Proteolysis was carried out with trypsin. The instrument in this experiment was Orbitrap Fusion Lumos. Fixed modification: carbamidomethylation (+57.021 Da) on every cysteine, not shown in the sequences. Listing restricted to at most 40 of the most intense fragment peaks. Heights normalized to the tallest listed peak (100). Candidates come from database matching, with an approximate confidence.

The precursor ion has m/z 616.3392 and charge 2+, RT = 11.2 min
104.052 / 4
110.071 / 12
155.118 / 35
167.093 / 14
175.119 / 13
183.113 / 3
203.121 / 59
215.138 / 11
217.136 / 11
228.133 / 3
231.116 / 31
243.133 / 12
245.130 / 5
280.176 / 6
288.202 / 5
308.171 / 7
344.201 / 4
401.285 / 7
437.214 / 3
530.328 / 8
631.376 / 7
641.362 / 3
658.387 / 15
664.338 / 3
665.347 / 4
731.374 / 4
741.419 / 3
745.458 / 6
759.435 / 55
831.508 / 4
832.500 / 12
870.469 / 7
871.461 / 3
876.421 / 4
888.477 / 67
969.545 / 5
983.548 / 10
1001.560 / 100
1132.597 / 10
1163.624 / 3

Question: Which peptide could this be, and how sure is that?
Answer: VMLETQELLR
ID confidence: 0.99
Next best: n/a

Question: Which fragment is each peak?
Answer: 104.052 (immonium M), 175.119 (y1), 203.121 (a2), 215.138 (LE-CO internal), 217.136 (ML-CO internal), 231.116 (b2), 243.133 (LE internal), 245.130 (ML internal), 288.202 (y2), 344.201 (b3), 401.285 (y3), 530.328 (y4), 641.362 (y5-NH3), 658.387 (y5), 741.419 (y6-H2O), 759.435 (y6), 870.469 (y7-H2O), 888.477 (y7), 983.548 (y8-H2O), 1001.560 (y8), 1132.597 (y9)

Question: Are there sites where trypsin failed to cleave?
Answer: None.

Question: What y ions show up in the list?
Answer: y1, y2, y3, y4, y5, y6, y7, y8 and y9.

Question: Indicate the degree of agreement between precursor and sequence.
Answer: The calculated m/z is 616.3394, so the error is -0.3 ppm.